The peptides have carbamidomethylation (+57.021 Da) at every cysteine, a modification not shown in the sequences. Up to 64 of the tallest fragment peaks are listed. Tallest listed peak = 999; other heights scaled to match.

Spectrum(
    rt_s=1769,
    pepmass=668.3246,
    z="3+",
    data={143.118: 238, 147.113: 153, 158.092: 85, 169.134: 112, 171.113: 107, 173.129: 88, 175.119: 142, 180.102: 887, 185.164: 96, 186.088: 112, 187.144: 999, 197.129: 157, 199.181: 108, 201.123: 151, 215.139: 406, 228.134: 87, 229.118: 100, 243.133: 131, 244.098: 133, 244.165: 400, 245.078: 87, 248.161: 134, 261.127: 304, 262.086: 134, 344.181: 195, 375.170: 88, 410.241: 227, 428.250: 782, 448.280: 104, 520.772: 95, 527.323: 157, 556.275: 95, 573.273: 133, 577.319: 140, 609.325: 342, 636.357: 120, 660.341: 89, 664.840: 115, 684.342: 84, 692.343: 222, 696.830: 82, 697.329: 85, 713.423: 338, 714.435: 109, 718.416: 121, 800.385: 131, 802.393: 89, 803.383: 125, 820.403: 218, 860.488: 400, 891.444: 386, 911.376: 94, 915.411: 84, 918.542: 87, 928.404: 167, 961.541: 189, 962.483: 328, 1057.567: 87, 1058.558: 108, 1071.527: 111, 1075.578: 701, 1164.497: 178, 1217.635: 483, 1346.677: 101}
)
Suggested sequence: NAEQLQDELAAQDESITK, 99%
Modified residues: none
Calculated mass: 2001.9491 Da
Error: +1.4 ppm
Protein match: Myosin motor domain-containing protein (pdam_00004233, A0A3M6UH47)
Neutral mass: 2001.952 Da
Order taken from the database: N1-A2, E3-L5, D7-E8, S15-I16
Explained peaks: {"y1 +K": 147.113, "y2 +T": 248.161, "y4 +SI": 448.280, "y5 +E": 577.319, "y6 +D": 692.343, "y7 +Q": 820.403, "y8 +A": 891.444, "y9 +A": 962.483, "y10 +L": 1075.578, "b2 +NA": 186.088, "b5 +EQL": 556.275, "b6 +Q": 684.342, "b8 +DE": 928.404, "y7-H2O": 802.393, "y7-NH3": 803.383, "y10-H2O": 1057.567, "b8-NH3": 911.376, "a2": 158.092}
Another precursor seems to contribute: IM[Oxidation]NTFSVVPSPK, 2+, precursor 668.35. Ions: y2 244.165, b2 261.127, b3 375.170, y4 428.250, y5 527.323, y7 713.423, y8 860.488, y9 961.541

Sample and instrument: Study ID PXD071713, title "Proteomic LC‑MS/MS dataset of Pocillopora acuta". The sample under study is from Pocillopora acuta. The digest was prepared with trypsin. Which instrument and fragmentation? Q Exactive HF and HCD.